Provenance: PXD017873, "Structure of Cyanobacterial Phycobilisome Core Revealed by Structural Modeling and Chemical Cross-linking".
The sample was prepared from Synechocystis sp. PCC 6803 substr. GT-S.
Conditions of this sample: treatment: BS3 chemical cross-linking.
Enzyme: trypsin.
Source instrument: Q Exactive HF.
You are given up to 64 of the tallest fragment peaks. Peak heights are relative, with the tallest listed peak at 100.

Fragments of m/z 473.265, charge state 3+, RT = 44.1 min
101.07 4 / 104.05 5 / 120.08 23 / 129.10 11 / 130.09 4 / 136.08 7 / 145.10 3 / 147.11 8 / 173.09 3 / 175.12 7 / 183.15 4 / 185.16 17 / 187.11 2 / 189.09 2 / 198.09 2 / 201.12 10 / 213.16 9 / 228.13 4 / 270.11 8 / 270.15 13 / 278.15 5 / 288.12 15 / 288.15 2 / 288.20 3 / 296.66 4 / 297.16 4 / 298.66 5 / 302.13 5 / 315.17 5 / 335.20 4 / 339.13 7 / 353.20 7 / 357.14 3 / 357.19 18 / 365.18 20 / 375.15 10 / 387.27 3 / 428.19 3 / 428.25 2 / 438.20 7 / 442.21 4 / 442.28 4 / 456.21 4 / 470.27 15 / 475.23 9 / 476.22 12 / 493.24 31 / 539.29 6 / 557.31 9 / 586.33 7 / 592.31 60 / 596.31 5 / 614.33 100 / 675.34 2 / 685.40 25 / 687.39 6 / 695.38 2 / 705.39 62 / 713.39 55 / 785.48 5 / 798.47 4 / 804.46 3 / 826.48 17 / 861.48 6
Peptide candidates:
* RAEISGVLVQSMK (high)
PTMs: none; Elemental formula: C60H108N18O19S; Calculated mass: 1416.7759 Da; Share of listed intensity explained: 80%; Cleavages seen: 10 of 12; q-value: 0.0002; Observed mass: 1416.773 Da; Residues the ladder does not order: R1-E3
Peak annotations: 101.07 -> Q immonium; 104.05 -> M immonium; 129.10 -> y(1)-H2O; 130.09 -> y(1)-NH3; 147.11 -> y(1); 185.16 -> int. VL-CO; 201.12 -> int. IS; 213.16 -> int. VL; 228.13 -> int. VQ; 270.15 -> b(5)-H2O++; 278.15 -> y(2); 288.15 -> y(5)-NH3++; 296.66 -> y(5)++; 297.16 -> int. VQS-H2O; 298.66 -> b(6)-H2O++; 315.17 -> int. VQS; 353.20 -> y(6)++; 357.19 -> b(3); 365.18 -> y(3); 428.25 -> int. LVQS; 442.28 -> a(4); 470.27 -> b(4); 475.23 -> y(4)-H2O; 476.22 -> y(4)-NH3; 493.24 -> y(4); 539.29 -> b(5)-H2O; 557.31 -> b(5); 586.33 -> a(6); 592.31 -> y(5); 614.33 -> b(6); 685.40 -> a(7); 687.39 -> y(6)-H2O; 695.38 -> b(7)-H2O; 705.39 -> y(6); 713.39 -> b(7); 804.46 -> y(7); 826.48 -> b(8); 861.48 -> y(8)